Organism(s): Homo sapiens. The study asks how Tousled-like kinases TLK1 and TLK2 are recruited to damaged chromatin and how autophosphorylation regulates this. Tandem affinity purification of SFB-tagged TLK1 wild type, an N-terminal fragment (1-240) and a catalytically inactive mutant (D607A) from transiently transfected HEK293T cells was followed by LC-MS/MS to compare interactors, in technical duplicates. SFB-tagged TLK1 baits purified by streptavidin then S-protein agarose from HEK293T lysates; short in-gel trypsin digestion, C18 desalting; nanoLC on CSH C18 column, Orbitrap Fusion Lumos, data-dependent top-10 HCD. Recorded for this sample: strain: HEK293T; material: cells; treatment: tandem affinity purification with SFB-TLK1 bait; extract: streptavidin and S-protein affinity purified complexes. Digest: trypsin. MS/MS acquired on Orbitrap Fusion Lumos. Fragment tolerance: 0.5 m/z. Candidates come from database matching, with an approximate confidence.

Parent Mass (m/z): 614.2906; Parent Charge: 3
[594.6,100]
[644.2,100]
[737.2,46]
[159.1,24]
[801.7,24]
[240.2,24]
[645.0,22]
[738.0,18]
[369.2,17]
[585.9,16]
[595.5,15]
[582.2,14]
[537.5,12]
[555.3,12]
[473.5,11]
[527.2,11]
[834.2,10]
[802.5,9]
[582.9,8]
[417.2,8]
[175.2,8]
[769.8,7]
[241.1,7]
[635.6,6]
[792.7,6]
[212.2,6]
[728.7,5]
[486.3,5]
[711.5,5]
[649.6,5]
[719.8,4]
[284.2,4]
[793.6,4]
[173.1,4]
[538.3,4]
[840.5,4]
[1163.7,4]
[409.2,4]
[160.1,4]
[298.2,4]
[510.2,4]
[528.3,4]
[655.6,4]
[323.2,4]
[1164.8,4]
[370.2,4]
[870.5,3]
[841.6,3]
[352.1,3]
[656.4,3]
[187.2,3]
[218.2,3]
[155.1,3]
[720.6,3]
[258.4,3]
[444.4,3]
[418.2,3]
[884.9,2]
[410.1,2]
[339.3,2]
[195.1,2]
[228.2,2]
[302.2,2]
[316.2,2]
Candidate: [Gln->pyro-Glu]-QQEWVNQQREDIER
Match confidence: 99%
PTMs: cyclisation to pyroglutamate on the N-terminus | Formula: C77H117N25O28 | Matched intensity: 65% | Bond coverage: 9 of 13 | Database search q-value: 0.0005 | From protein: Serine/threonine-protein kinase tousled-like 1 (TLK1, Q9UKI8) | Organism: Homo sapiens | Residues whose order the peaks leave open: Q1-Q2, R9-D11, I12-E13
Annotation: Imm-W = 159.1, y1 = 175.2, a2 = 212.2, b2 = 240.2, b3-NH3 = 352.1, b3 = 369.2, b3 M+1 = 370.2, y6 2+ = 409.2, y3 = 417.2, y3 M+1 = 418.2, y7 2+ = 473.5, a4 = 527.2, y8 2+ = 537.5, b4 = 555.3, b9-H2O 2+ or b9-NH3 2+ = 582.2, y9 2+ = 594.6, y10 2+ = 644.2, y11 2+ = 737.2, y12 2+ = 801.7, b13 2+ = 834.2